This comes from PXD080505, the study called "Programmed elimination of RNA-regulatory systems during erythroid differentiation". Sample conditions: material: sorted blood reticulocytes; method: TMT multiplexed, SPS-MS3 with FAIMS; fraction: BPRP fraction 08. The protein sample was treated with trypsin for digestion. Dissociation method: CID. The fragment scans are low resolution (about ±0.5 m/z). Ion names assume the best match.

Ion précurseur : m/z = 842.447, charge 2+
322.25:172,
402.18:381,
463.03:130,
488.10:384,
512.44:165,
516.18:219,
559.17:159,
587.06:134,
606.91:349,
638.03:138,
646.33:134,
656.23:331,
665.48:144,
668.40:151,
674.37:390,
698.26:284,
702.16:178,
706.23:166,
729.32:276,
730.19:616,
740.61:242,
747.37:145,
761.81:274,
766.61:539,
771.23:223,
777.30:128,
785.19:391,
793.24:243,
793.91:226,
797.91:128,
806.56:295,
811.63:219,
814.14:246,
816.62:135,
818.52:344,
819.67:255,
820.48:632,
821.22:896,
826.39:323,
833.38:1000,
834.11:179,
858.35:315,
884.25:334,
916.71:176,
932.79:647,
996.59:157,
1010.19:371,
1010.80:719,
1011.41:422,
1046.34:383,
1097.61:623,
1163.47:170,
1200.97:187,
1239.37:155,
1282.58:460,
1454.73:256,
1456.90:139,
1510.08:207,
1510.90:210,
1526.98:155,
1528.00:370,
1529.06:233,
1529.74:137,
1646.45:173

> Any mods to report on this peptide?
Yes, list a TMT 6/10/11-plex tag on the N-terminus.

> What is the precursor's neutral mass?
1682.879 Da [(m/z − 1.00728) × 2].

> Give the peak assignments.
402.18 is b2+; 488.10 is a3+; 516.18 is b3+; 559.17 is a4+; 587.06 is b4+; 646.33 is a5+; 656.23 is b5-H2O+; 674.37 is b5+; 729.32 is y7+; 771.23 is b6+; 826.39 is y8+; 833.38 is parent-H2O++; 858.35 is b7+; 1010.80 is y10+; 1097.61 is y11+; 1282.58 is y13+

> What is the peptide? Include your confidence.
(+229.16)-GDNASPSPSGTPLVR, high, 99%

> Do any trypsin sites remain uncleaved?
Missed cleavages: none.

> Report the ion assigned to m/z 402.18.
For m/z 402.18, the assignment is b2+: the first 2 residues (GD), charge 1+.

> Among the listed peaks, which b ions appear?
b2, b3, b4, b5, b6 and b7.